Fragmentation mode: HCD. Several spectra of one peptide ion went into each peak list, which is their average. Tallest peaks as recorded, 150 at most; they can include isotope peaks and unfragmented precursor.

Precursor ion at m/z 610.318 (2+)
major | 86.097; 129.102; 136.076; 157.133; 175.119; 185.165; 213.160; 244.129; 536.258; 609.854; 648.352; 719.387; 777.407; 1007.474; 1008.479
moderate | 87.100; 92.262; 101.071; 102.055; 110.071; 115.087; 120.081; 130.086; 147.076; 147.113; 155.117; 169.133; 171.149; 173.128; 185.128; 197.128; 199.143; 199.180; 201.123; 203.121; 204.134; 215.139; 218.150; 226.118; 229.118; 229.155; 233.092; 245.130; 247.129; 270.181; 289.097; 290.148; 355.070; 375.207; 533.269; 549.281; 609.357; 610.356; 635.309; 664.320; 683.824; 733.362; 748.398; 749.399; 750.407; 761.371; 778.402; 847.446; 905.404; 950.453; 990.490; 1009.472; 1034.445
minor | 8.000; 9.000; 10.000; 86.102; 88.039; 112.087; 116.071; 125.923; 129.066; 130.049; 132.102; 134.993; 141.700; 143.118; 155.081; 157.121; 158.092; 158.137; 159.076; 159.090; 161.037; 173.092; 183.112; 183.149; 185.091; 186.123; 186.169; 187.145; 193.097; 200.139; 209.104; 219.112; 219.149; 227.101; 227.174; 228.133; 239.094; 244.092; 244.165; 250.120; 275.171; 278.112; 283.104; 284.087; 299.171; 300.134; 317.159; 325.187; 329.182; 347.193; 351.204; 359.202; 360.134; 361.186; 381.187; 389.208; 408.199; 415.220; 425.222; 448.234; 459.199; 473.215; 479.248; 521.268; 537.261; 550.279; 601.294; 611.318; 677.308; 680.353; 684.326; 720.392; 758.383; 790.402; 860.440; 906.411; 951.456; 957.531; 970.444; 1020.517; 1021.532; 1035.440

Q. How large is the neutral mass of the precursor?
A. The calculation (m/z − 1.00728) × 2 returns 1218.621 Da.

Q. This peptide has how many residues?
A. A total of 12 residues.

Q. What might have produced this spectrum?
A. VLGCQAVTCVAR (very strong)

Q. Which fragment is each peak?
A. imm. L/I (86.10) | imm. L/I iso1 (87.10) | imm. Q (101.07) | imm. R-NH3 (112.09) | y1-NH3 (158.09) | y1 (175.12) | a2 (185.17) | a2 iso1 (186.17) | b2 (213.16) | b3 (270.18) | internal GCQ (289.10) | internal QAV (299.17) | internal GCQA (360.13) | y8-H2O(2+) (415.22) | y4 (448.23) | y5 (549.28) | y5 iso1 (550.28) | y6 (648.35) | y7 (719.39) | y7 iso1 (720.39) | y8 (847.45) | y9 (950.45) | y9 iso1 (951.46) | y10 (1007.47) | y10 iso1 (1008.48) | y10 iso2 (1009.47)

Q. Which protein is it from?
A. NAD-dependent dihydropyrimidine dehydrogenase subunit PreT (preT, P76440), residues 274 to 285.

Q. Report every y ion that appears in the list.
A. y1, y4, y5, y6, y7, y8, y9 and y10.

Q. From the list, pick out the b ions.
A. b2 and b3.